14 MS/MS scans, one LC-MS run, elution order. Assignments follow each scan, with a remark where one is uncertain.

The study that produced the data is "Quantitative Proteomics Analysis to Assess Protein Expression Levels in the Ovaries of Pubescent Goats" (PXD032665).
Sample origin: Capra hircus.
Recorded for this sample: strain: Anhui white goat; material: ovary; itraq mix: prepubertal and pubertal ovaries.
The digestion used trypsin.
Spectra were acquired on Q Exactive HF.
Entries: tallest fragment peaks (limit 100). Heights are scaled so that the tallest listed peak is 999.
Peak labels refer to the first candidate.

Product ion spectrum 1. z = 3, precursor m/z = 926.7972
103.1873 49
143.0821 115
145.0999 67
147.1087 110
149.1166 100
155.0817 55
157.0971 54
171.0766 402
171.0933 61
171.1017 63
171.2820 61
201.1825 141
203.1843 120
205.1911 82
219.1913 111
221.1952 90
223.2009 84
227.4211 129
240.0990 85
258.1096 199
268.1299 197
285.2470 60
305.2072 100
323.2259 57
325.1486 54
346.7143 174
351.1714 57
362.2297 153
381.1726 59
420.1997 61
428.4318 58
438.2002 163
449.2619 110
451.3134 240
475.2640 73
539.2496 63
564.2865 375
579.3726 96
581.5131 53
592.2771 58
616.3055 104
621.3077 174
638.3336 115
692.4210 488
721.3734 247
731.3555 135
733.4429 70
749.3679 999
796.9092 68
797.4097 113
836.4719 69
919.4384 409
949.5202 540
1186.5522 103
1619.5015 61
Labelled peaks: 451.3134: y1; 579.3726: y3; 692.4210: y4; 346.7143: y4^2; 836.4719: y6; 949.5202: y7; 475.2640: y7^2; 796.9092: y14^2; 362.2297: b1; 449.2619: b2; 564.2865: b3; 621.3077: b4; 749.3679: b5; 919.4384: b7; 1186.5522: b10; 731.3555: b5-H2O; 721.3734: a5; 143.0821: internal P(ox)G-CO; 155.0817: internal GP; 171.0766: internal P(ox)G; 325.1486: internal GPP(ox)G; 381.1726: internal P(ox)GPP(ox); 797.4097: y14^2+i
Best candidate: (itraq8)-GSDGQP(ox)GPP(ox)GPP(ox)GTAGFP(ox)GSP(ox)GAK(itraq8), probability 0.65

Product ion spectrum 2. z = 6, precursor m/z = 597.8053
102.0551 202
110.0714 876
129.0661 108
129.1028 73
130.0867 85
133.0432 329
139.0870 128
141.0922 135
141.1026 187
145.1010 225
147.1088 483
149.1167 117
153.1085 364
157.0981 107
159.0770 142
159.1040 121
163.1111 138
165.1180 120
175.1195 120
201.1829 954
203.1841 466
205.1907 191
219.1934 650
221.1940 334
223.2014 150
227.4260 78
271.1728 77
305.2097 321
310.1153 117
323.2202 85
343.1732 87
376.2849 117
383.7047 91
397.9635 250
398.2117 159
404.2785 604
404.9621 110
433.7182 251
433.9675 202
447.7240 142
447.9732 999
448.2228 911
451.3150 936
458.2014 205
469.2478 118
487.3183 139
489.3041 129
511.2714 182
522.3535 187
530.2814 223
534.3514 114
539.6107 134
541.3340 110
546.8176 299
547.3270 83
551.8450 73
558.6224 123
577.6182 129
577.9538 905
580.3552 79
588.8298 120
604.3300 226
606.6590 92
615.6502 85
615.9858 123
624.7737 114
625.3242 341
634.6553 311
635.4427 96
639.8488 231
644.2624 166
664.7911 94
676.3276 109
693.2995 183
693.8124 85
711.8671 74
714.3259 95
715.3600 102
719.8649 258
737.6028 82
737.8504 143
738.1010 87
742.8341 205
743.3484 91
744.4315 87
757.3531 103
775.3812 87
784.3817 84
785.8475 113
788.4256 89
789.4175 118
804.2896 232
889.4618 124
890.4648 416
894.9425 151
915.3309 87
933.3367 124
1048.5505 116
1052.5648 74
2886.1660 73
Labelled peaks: 451.3150: y1; 522.3535: y2; 635.4427: y3; 489.3041: y6^2; 546.8176: y7^2; 604.3300: y8^2; 639.8488: y9^2; 719.8649: y10^2; 784.3817: y11^2; 404.2785: b1; 541.3340: b2; 271.1728: b2^2; 487.3183: b3^2; 551.8450: b4^2; 711.8671: b6^2; 539.6107: b8^3; 894.9425: b9^2; 634.6553: b10^3; 715.3600: b12^3; 775.3812: y11-H2O^2; 376.2849: a1; 343.1732: internal DRA; 102.0551: imm E; 110.0714: imm H; 133.0432: imm C(cam); 305.2097: whole tag
Best candidate: (itraq8)-VHK(itraq8)EC(cam)C(cam)HGD(cam)LLEC(cam)ADDRADLAK(itraq8), probability 0.35 / (itraq8)-VHK(itraq8)EC(cam)C(cam)H(cam)GDLLEC(cam)ADDRADLAK(itraq8), probability 0.30 / (itraq8)-VHK(itraq8)E(cam)C(cam)C(cam)HGDLLEC(cam)ADDRADLAK(itraq8), probability 0.05
These differ only in where the modification sits.

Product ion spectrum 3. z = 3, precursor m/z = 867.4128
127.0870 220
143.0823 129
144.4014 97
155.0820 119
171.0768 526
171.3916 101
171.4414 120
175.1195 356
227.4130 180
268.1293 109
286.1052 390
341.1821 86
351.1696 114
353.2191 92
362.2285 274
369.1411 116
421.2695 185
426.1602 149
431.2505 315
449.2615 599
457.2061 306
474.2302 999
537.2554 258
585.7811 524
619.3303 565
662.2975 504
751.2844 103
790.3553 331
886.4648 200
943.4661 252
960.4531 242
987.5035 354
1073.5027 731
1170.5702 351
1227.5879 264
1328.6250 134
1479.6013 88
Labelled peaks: 175.1195: y1; 474.2302: y4; 662.2975: y6; 790.3553: y7; 960.4531: y9; 1073.5027: y10; 537.2554: y10^2; 1170.5702: y11; 585.7811: y11^2; 1227.5879: y12; 1328.6250: y13; 362.2285: b1; 449.2615: b2; 619.3303: b4; 886.4648: b7; 987.5035: b8; 457.2061: y4-NH3; 431.2505: b2-H2O; 421.2695: a2; 127.0870: internal GP-CO; 143.0823: internal P(ox)G-CO; 155.0820: internal GP; 171.0768: internal P(ox)G; 268.1293: internal P(ox)GP; 286.1052: internal P(ox)GD
Best candidate: (itraq8)-GSP(ox)GPP(ox)GTP(ox)GDTGPP(ox)GLQGMP(ox)GER, probability 0.70

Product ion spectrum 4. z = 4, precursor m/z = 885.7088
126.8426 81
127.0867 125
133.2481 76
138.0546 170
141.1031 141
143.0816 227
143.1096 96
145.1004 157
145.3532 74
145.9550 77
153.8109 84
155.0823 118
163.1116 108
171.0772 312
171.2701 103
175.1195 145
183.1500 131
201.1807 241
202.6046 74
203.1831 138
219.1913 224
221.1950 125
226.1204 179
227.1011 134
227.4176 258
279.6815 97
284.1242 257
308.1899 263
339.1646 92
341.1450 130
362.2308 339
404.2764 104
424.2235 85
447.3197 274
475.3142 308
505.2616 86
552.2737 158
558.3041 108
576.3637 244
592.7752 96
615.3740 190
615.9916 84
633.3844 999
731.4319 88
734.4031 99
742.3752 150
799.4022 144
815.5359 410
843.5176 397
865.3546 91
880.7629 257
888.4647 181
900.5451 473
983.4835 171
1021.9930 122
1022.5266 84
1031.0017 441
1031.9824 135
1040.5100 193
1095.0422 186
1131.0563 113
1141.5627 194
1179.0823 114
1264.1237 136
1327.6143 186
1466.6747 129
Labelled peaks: 175.1195: y1; 558.3041: y6; 742.3752: y8; 799.4022: y9; 983.4835: y11; 1040.5100: y12; 1141.5627: y13; 1327.6143: y15; 1179.0823: y23^2; 1264.1237: y25^2; 880.7629: y26^3; 1022.5266: y31^3; 362.2308: b1; 475.3142: b2; 576.3637: b3; 633.3844: b4; 843.5176: b6; 900.5451: b7; 615.3740: b4-H2O; 447.3197: a2; 127.0867: internal GP-CO; 143.0816: internal GP(ox)-CO; 155.0823: internal GP; 171.0772: internal GP(ox); 227.1011: internal P(ox)P(ox); 284.1242: internal GP(ox)P(ox); 339.1646: internal P(ox)AGP; 341.1450: internal GP(ox)P(ox)G
Best candidate: (itraq8)-GLTGPIGP(ox)P(ox)GP(ox)AGAP(ox)GDK(itraq8)GETGPSGP(ox)AGPTGAR, probability 0.45 / (itraq8)-GLTGPIGP(ox)P(ox)GP(ox)AGAP(ox)GDK(itraq8)GETGPSGPAGP(ox)TGAR, probability 0.05
These differ only in where the modification sits.

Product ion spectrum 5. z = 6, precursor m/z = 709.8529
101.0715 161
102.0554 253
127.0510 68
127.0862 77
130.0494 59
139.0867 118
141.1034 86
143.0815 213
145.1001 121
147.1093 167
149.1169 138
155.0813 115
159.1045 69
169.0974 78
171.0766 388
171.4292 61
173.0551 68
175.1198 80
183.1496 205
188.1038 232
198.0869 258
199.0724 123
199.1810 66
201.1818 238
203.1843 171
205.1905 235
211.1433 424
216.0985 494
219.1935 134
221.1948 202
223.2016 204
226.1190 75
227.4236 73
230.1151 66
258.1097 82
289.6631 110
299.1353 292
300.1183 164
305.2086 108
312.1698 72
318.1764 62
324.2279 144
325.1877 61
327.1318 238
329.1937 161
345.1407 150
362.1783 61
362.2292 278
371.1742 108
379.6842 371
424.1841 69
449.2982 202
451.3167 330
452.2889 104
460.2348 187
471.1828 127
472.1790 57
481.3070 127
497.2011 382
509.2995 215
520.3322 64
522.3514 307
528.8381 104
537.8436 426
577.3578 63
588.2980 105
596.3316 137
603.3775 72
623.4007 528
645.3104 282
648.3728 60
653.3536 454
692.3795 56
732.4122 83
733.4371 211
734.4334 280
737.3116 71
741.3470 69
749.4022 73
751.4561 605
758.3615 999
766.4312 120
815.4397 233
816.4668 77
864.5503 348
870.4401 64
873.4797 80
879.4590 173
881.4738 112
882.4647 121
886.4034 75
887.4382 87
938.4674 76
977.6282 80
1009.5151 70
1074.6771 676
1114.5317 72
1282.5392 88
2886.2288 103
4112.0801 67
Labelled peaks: 175.1198: y1; 329.1937: y3; 460.2348: y4; 588.2980: y5; 645.3104: y6; 758.3615: y7; 379.6842: y7^2; 886.4034: y9; 362.2292: b1; 509.2995: b2; 596.3316: b3; 653.3536: b4; 766.4312: b5; 881.4738: b6; 1009.5151: b8; 312.1698: y3-NH3; 741.3470: y7-NH3; 371.1742: y7-NH3^2; 1282.5392: y13-NH3; 481.3070: a2; 226.1190: internal AGP; 258.1097: internal P(ox)GS; 299.1353: internal P(ox)GQ; 300.1183: internal GEP(ox); 471.1828: internal P(ox)GENG; 732.4122: internal K(itraq8)GEP(ox); 101.0715: imm Q; 102.0554: imm E
Best candidate: (itraq8)-GFSGLDGAK(itraq8)GDAGP(ox)AGPK(itraq8)GEP(ox)GSP(ox)GENGAP(ox)GQMGPR, probability 0.15 / (itraq8)-GFSGLDGAK(itraq8)GDAGPAGP(ox)K(itraq8)GEP(ox)GSP(ox)GENGAP(ox)GQMGPR, probability 0.15
These differ only in where the modification sits.

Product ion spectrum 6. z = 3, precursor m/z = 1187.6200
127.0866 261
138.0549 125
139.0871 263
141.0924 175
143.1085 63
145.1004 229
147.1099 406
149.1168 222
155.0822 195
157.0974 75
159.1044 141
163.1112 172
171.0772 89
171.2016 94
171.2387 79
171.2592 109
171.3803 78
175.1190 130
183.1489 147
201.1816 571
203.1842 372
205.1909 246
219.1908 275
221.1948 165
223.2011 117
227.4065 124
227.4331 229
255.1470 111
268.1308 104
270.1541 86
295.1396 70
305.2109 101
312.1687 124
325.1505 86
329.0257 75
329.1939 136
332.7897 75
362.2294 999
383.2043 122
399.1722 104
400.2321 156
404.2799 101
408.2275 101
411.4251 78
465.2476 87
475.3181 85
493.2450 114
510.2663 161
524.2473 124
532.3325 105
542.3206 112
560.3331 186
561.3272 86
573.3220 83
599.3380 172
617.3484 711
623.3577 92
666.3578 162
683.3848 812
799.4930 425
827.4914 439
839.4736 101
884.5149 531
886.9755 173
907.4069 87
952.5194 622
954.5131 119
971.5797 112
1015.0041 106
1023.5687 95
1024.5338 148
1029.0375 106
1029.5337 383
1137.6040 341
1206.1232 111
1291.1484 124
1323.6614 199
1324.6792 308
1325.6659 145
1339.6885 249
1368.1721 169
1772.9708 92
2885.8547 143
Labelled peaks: 175.1190: y1; 329.1939: y3; 400.2321: y4; 683.3848: y7; 839.4736: y9; 952.5194: y10; 1023.5687: y11; 1137.6040: y13; 1323.6614: y15; 362.2294: b1; 560.3331: b3; 617.3484: b4; 827.4914: b6; 884.5149: b7; 255.1470: y2-NH3; 312.1687: y3-NH3; 383.2043: y4-NH3; 666.3578: y7-NH3; 542.3206: b3-H2O; 599.3380: b4-H2O; 532.3325: a3; 799.4930: a6; 268.1308: internal P(ox)GP; 524.2473: internal P(ox)GPAGQ; 305.2109: whole tag
Best candidate: (itraq8)-GPTGPIGP(ox)P(ox)GPAGQP(ox)GDK(itraq8)GEGGAP(ox)GVP(ox)GIAGPR, probability 0.20 / (itraq8)-GPTGPIGPP(ox)GP(ox)AGQP(ox)GDK(itraq8)GEGGAP(ox)GVP(ox)GIAGPR, probability 0.20
These differ only in where the modification sits.

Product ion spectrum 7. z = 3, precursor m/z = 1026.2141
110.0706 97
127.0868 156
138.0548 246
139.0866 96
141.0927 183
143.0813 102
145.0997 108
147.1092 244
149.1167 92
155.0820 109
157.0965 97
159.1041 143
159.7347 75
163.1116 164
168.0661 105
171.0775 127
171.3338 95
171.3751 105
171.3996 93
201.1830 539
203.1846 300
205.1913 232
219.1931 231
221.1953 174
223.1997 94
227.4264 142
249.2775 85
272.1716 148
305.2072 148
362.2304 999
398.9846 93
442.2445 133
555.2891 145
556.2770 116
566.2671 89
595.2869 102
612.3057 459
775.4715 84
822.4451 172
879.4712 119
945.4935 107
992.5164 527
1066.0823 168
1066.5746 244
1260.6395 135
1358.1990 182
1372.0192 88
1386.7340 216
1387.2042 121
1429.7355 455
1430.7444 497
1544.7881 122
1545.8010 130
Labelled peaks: 272.1716: y2; 442.2445: y4; 555.2891: y5; 612.3057: y6; 822.4451: y8; 879.4712: y9; 1545.8010: y16; 1066.5746: y19^2; 1358.1990: y26^2; 362.2304: b1; 945.4935: b8; 595.2869: y6-NH3
Best candidate: (itraq8)-GPP(ox)GSAGTPGK(itraq8)DGLNGLPGPIGP(ox)P(ox)GPR, probability 0.30 / (itraq8)-GPPGSAGTPGK(itraq8)DGLNGLP(ox)GPIGP(ox)P(ox)GPR, probability 0.10
These differ only in where the modification sits.

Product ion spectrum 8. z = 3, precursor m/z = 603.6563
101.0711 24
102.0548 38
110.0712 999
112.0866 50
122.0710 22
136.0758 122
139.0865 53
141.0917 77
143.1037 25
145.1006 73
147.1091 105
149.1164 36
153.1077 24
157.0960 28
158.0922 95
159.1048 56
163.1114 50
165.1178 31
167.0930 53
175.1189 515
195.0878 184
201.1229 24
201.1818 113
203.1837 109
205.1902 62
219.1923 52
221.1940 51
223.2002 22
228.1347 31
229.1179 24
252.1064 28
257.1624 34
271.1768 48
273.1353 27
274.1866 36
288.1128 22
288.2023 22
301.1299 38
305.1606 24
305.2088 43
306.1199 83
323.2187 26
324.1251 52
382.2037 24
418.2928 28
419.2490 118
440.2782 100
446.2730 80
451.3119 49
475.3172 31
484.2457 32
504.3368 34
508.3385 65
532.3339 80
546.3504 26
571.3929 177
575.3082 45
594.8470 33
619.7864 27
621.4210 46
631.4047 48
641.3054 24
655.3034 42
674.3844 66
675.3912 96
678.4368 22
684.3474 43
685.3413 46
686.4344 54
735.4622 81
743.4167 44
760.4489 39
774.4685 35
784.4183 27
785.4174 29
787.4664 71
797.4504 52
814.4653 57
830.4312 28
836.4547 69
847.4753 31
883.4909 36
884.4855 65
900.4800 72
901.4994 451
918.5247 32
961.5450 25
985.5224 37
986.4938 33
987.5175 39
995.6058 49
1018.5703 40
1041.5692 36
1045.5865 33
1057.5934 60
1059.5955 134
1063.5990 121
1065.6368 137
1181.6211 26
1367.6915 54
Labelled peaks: 175.1189: y1; 274.1866: y2; 571.3929: y5; 814.4653: y7; 961.5450: y8; 1018.5703: y9; 1181.6211: y10; 1367.6915: y12; 684.3474: y12^2; 619.7864: b8^2; 655.3034: b9^2; 158.0922: y1-NH3; 257.1624: y2-NH3; 797.4504: y7-NH3; 101.0711: imm Q; 102.0548: imm E; 110.0712: imm H; 112.0866: imm R-NH3; 136.0758: imm Y
Best candidate: (itraq8)-HGEYGFQN(deam)ALIVR, probability 0.98

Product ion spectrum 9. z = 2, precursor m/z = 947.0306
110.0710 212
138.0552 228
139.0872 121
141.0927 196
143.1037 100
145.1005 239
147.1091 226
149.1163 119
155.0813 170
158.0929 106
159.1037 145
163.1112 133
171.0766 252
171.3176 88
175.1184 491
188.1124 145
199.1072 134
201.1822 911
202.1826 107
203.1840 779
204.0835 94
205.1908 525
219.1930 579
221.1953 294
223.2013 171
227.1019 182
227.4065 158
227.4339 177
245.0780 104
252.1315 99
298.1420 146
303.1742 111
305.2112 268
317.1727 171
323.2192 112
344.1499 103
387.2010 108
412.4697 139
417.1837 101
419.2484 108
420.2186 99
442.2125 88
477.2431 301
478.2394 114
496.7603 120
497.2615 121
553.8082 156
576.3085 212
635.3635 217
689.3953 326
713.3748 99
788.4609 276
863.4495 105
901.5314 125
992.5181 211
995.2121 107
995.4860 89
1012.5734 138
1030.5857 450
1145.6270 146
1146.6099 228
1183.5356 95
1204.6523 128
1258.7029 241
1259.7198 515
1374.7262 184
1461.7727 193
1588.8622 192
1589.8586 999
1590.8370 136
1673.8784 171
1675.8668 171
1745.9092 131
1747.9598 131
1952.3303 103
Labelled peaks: 175.1184: y1; 420.2186: y4; 477.2431: y5; 576.3085: y6; 689.3953: y7; 788.4609: y8; 901.5314: y9; 1030.5857: y10; 1145.6270: y11; 1258.7029: y12; 635.3635: b3; 992.5181: b6; 1204.6523: b8; 158.0929: y1-NH3; 1012.5734: y10-H2O; 305.2112: whole tag
Best candidate: (itraq8)-KSDIDEIVLVGGSTR, probability 0.90 / K(itraq8)SDIDEIVLVGGSTR, probability 0.10
These differ only in where the modification sits.

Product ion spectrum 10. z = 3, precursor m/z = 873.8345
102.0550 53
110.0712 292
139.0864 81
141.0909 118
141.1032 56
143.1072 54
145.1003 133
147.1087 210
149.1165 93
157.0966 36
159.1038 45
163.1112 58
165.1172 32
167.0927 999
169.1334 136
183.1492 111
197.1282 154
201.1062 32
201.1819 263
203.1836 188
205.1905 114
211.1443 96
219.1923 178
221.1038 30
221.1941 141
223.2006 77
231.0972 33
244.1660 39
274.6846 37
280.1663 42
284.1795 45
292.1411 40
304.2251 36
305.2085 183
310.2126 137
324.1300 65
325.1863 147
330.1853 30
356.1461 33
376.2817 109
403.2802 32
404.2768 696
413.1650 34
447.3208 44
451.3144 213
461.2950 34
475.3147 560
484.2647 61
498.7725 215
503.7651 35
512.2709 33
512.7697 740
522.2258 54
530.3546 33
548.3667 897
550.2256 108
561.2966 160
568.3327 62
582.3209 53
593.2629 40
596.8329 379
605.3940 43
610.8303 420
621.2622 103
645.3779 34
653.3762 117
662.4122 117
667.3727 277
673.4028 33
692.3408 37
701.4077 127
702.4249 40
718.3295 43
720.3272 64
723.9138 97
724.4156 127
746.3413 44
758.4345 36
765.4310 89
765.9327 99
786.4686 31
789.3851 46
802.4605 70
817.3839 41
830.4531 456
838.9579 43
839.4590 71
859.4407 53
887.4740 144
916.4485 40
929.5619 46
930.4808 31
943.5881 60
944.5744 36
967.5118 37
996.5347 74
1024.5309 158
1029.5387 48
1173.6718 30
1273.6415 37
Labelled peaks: 451.3144: y1; 548.3667: y2; 274.6846: y2^2; 662.4122: y3; 943.5881: y6; 1173.6718: y8; 404.2768: b1; 475.3147: b2; 701.4077: b4; 830.4531: b5; 1024.5309: b6; 512.7697: b6^2; 561.2966: b7^2; 610.8303: b8^2; 667.3727: b9^2; 723.9138: b10^2; 838.9579: b12^2; 530.3546: y2-H2O; 645.3779: y3-NH3; 503.7651: b6-H2O^2; 765.4310: b11-H2O^2; 376.2817: a1; 447.3208: a2; 802.4605: a5; 996.5347: a6; 169.1334: internal PV-CO; 183.1492: internal PL-CO; 197.1282: internal PV; 211.1443: internal PL; 231.0972: internal TE; 292.1411: internal H(cam)P; 310.2126: internal PVL; 324.1300: internal EH(cam); 325.1863: internal PLN; 356.1461: internal PEE; 550.2256: internal PEEH(cam); 746.3413: internal PEEH(cam)PV; 102.0550: imm E; 110.0712: imm H; 305.2085: whole tag; 724.4156: b10^2+i; 765.9327: b11-H2O^2+i; 839.4590: b12^2+i
Best candidate: (itraq8)-VAPEEH(cam)PVLLTEAPLNPK(itraq8), probability 0.55 / (itraq8)-VAPEE(cam)HPVLLTEAPLNPK(itraq8), probability 0.15
These differ only in where the modification sits.

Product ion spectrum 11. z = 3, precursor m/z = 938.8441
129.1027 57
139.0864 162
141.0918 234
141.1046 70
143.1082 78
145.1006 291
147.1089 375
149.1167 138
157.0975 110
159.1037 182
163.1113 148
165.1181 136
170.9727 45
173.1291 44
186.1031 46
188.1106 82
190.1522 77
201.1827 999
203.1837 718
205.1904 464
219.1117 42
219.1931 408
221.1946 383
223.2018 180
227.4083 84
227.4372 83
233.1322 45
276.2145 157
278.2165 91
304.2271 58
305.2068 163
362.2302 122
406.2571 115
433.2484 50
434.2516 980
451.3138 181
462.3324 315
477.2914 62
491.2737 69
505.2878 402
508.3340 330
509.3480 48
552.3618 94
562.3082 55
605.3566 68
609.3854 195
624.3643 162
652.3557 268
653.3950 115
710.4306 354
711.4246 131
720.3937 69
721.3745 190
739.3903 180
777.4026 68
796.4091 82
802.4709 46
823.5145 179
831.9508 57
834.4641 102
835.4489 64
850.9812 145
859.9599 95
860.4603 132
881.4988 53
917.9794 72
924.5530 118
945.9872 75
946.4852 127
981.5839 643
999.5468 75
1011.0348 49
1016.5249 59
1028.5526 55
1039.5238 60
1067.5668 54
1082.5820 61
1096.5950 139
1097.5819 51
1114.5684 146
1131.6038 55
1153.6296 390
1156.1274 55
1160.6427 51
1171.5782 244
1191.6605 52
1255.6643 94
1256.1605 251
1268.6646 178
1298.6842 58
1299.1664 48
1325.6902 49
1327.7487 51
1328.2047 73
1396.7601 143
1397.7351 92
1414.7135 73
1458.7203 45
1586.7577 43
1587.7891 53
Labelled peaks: no ion series assigned
Best candidate: unassigned

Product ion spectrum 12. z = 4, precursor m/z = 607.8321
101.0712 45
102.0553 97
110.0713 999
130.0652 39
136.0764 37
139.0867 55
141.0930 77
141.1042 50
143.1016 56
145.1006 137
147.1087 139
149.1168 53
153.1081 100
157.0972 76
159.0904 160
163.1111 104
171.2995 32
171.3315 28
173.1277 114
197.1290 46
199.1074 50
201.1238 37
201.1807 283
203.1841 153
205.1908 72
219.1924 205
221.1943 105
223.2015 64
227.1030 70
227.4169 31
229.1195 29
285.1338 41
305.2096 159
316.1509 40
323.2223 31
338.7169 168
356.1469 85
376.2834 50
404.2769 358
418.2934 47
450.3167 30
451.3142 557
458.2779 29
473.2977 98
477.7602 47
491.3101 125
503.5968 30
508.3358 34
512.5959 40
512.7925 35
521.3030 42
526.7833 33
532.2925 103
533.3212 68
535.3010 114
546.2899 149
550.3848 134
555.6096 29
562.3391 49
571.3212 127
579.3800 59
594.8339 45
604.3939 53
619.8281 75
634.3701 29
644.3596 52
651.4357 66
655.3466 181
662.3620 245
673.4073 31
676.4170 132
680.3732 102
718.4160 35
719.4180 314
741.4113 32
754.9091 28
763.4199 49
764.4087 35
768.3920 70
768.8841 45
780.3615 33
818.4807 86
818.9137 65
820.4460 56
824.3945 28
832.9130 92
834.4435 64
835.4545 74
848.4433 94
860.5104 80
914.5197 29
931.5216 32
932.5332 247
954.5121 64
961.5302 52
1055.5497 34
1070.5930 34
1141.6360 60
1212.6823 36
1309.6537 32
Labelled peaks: 451.3142: y1; 550.3848: y2; 651.4357: y3; 1141.6360: y7; 571.3212: y7^2; 1212.6823: y8; 680.3732: y9^2; 404.2769: b1; 491.3101: b2; 604.3939: b3; 719.4180: b4; 818.4807: b5; 932.5332: b6; 535.3010: b7^2; 644.3596: b9^2; 768.3920: b11^2; 832.9130: b12^2; 473.2977: b2-H2O; 914.5197: b6-H2O; 526.7833: b7-NH3^2; 824.3945: b12-NH3^2; 376.2834: a1; 173.1277: internal SL-CO; 201.1238: internal SL; 229.1195: internal LD; 285.1338: internal HF; 316.1509: internal SLD; 102.0553: imm E; 110.0713: imm H; 305.2096: whole tag
Best candidate: (itraq8)-VSLDVNHFAPEELTVK(itraq8), carrying a sodium ion in place of a proton (+21.982 Da) at an undetermined site, probability 0.90

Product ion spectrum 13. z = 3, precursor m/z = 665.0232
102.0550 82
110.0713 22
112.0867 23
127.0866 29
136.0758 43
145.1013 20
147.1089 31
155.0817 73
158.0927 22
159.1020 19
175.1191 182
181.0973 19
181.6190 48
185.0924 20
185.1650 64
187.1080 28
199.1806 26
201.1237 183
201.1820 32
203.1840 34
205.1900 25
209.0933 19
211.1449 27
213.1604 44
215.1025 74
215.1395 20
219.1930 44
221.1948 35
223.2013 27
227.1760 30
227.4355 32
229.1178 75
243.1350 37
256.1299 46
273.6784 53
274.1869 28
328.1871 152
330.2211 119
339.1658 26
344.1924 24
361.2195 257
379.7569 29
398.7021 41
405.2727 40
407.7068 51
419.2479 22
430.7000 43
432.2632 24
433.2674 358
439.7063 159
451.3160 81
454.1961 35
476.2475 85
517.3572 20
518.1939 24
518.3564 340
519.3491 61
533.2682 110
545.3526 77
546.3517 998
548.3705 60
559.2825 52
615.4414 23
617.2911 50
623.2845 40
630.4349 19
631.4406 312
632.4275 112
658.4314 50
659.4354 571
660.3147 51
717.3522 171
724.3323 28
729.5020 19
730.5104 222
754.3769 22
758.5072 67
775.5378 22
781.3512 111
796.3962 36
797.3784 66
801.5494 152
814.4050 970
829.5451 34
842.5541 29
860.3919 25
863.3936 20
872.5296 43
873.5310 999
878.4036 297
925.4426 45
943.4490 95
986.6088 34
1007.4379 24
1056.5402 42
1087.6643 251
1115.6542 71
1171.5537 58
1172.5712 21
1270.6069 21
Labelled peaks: no ion series assigned
Best candidate: no reliable match

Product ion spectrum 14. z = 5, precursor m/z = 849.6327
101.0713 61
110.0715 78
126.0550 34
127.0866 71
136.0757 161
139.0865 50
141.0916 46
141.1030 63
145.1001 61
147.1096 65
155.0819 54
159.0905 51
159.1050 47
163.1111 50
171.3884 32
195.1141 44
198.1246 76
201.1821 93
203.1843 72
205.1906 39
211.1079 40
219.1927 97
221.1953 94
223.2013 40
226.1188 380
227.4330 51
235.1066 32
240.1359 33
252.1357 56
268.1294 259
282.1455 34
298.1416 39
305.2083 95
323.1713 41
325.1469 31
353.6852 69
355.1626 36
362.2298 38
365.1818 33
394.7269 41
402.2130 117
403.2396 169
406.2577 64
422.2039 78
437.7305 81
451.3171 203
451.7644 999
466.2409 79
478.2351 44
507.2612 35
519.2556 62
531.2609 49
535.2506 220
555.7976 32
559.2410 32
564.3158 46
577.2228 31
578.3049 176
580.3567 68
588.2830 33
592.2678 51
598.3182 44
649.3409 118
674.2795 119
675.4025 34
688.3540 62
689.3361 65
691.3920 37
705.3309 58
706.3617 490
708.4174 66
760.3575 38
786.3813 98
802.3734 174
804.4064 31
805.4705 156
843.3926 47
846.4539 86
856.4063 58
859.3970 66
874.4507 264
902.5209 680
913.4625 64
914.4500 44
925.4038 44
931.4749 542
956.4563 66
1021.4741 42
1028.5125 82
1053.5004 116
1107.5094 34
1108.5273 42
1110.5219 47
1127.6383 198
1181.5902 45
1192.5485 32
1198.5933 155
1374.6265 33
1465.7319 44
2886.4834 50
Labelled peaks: 451.3171: y1; 580.3567: y2; 708.4174: y3; 805.4705: y4; 403.2396: y4^2; 902.5209: y5; 451.7644: y5^2; 1127.6383: y7; 564.3158: y7^2; 406.2577: b1; 578.3049: b3; 649.3409: b4; 706.3617: b5; 874.4507: b7; 931.4749: b8; 1028.5125: b9; 1198.5933: b11; 1465.7319: b14; 691.3920: y3-NH3; 394.7269: y4-NH3^2; 555.7976: y7-NH3^2; 688.3540: b5-H2O; 913.4625: b8-H2O; 846.4539: a7; 127.0866: internal GP-CO; 155.0819: internal GP; 198.1246: internal PQ-CO; 211.1079: internal PP(ox); 226.1188: internal PQ; 235.1066: internal SF; 268.1294: internal GPP(ox); 282.1455: internal PPS; 323.1713: internal PQP; 325.1469: internal GPP(ox)G; 365.1818: internal PP(ox)GP; 519.2556: internal P(ox)PGPPG; 535.2506: internal PP(ox)GPP(ox)G; 577.2228: internal PSGGYD; 101.0713: imm Q; 136.0757: imm Y; 305.2083: whole tag
Best candidate: (itraq8)-TGDAGPAGPP(ox)GPP(ox)GP(ox)PGPPGPPSGGYDLSFLPQPPQEK(itraq8), probability 0.10 / (itraq8)-TGDAGPAGPP(ox)GP(ox)PGPP(ox)GPPGPPSGGYDLSFLPQPPQEK(itraq8), probability 0.10 / (itraq8)-TGDAGPAGPP(ox)GP(ox)PGPPGPP(ox)GPPSGGYDLSFLPQPPQEK(itraq8), probability 0.10
These differ only in where the modification sits.